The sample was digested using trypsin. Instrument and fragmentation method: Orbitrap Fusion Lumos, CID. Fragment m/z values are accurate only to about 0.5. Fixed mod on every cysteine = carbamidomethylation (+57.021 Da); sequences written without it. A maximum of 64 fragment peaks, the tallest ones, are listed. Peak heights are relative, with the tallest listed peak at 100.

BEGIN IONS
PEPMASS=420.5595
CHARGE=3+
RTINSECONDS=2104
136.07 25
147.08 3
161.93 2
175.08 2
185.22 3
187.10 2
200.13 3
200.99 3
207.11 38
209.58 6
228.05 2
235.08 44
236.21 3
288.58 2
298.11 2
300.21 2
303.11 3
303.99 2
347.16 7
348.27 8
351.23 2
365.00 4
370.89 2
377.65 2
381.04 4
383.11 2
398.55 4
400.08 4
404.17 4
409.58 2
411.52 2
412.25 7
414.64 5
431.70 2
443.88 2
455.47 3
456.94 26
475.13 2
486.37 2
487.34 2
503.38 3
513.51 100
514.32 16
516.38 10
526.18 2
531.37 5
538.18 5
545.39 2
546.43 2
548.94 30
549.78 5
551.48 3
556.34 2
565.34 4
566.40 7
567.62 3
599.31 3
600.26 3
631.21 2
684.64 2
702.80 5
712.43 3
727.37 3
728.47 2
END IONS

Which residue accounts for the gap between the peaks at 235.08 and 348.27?
For a gap of 113.19, the match is leucine or isoleucine (L/I), with residue mass 113.08.

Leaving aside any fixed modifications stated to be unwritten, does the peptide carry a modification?
Negative.

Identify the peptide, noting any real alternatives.
YAIALEHDLSK [almost certain, 99%]

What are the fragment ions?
[(136.07, "Y immonium"), (147.08, "y1"), (207.11, "a2"), (235.08, "b2"), (347.16, "y3"), (348.27, "b3"), (456.94, "y8++"), (513.51, "y9++"), (548.94, "y10++"), (599.31, "y5")]